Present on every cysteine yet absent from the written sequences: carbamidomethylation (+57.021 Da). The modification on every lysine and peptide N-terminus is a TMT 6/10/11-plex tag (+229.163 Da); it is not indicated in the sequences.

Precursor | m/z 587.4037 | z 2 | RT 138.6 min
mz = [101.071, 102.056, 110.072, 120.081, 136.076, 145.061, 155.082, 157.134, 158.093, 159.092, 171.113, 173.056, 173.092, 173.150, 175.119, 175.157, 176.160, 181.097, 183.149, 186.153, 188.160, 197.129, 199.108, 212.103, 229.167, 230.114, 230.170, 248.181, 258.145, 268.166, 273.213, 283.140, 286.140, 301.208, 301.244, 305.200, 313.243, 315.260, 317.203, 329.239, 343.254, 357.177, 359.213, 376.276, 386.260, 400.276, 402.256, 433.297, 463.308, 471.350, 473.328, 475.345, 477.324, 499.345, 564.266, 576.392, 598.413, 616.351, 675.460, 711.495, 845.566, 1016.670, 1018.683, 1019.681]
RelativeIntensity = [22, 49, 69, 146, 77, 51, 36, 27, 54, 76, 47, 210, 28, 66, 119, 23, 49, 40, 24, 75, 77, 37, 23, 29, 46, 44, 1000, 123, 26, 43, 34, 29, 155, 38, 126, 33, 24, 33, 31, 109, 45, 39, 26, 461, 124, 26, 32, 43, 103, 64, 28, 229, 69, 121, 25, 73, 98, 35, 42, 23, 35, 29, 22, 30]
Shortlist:
* VGLVLSK	near certain, 99%
Molecular formula: C49[13C]8H102N10[15N]2O13
Monoisotopic mass: 1172.7898 Da
Cleavages seen: 6 of 6
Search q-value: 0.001
Species: Emiliania huxleyi
Measured neutral mass: 1172.793 Da
Stretches of unproven order: none
Identified fragments: 230.170: tag ion, 301.244: a1, 329.239: b1, 376.276: y1, 386.260: b2, 463.308: y2, 471.350: a3, 499.345: b3, 576.392: y3, 598.413: b4, 675.460: y4, 711.495: b5, 845.566: y6

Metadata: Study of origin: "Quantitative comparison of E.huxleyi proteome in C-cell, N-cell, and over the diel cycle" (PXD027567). Organism: Emiliania huxleyi. Quantitative TMT proteomics of whole-cell Emiliania huxleyi proteome over a 24 hour light/dark cycle, and comparing calcifying C-cells with non-calcifying N-cells. The design samples time points across the diel cycle. The enzyme used for digestion was trypsin. Peptides were fragmented with HCD and the spectra were recorded on Q Exactive HF.